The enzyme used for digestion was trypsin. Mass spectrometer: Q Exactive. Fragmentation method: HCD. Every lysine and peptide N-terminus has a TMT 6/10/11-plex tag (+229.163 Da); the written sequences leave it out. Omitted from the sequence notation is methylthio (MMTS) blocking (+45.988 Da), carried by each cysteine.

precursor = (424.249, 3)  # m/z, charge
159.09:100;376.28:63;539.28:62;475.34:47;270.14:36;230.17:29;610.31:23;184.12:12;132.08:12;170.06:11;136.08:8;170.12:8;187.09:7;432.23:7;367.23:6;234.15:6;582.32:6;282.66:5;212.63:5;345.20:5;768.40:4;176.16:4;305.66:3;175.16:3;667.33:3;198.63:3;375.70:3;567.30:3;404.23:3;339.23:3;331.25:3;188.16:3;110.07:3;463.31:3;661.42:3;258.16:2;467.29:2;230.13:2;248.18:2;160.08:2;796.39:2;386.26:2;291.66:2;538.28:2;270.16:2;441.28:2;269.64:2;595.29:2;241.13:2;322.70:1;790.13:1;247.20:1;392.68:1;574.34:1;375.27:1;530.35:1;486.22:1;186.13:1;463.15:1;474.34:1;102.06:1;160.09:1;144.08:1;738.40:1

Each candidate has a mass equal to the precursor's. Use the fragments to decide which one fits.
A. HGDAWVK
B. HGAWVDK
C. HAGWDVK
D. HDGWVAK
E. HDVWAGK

Candidate A: HGDAWVK.

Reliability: high, 99%
Annotation:
imm(H) 110.07
imm(W) 159.09
b1²⁺ 184.12
b2²⁺ 212.63
tag ion 230.17
b3²⁺ 270.14
b4²⁺ 305.66
y3-NH3²⁺ 322.70
a1 339.23
b1 367.23
y1 376.28
y2 475.34
b3 539.28
a4 582.32
b4 610.31
y3 661.42
a5 768.40
b5 796.39